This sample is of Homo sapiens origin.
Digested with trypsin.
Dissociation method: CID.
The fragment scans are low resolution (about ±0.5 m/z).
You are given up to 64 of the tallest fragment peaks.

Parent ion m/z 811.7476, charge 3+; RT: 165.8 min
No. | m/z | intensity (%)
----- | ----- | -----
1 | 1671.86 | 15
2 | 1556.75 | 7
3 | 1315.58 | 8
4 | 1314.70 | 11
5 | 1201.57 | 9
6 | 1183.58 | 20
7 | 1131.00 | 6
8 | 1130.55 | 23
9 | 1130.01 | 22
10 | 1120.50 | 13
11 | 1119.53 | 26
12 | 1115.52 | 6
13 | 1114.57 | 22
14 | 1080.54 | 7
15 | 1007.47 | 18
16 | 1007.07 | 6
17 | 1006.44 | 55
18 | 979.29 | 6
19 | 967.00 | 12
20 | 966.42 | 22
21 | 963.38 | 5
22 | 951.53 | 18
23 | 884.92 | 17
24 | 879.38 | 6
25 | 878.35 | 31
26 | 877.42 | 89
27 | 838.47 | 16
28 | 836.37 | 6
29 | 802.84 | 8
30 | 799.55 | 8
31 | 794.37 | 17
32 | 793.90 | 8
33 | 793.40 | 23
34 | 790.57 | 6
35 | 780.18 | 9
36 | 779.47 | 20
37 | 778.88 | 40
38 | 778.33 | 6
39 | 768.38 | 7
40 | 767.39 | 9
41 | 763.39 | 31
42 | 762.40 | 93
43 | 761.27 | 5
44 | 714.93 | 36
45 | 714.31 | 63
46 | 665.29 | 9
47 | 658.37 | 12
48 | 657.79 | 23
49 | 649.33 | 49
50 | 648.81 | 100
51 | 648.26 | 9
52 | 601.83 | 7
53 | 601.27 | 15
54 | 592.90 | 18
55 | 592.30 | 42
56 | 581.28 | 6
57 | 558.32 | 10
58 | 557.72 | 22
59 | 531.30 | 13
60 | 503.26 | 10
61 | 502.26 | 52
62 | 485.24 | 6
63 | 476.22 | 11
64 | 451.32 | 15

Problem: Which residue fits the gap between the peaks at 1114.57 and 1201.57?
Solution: Gap of 87.00 observed, consistent with residue mass 87.03 for serine (S).

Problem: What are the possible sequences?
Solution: {"[TMTpro]-QFEELYSLLEDPYPMVR": "almost certain"}

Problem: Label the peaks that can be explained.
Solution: 476.22: b5(2+); 485.24: y4-NH3; 502.26: y4; 503.26: y4+i; 601.27: b7(2+); 648.26: y5-NH3; 648.81: b8-H2O(2+); 657.79: b8(2+); 665.29: y5; 714.31: b9(2+); 762.40: y6; 763.39: y6+i; 778.88: b10(2+); 836.37: b11(2+); 838.47: b4; 877.42: y7; 878.35: y7+i; 884.92: b12(2+); 951.53: b5; 966.42: b13(2+); 1006.44: y8; 1080.54: b15(2+); 1114.57: b6; 1115.52: b6+i; 1119.53: y9; 1120.50: y9+i; 1130.55: b16(2+); 1183.58: b7-H2O; 1201.57: b7; 1314.70: b8; 1315.58: b8+i; 1556.75: b10; 1671.86: b11

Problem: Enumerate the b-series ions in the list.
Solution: b4, b5, b6, b7, b8, b9, b10, b11, b12, b13, b15 and b16.

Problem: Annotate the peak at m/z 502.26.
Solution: m/z 502.26 is identified as y4, representing the last 4 residues (PMVR), charge 1+.

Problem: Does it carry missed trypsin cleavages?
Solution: The peptide contains none.

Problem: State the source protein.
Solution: Condensin-2 complex subunit G2 (NCAPG2, Q86XI2), residues 377 to 393.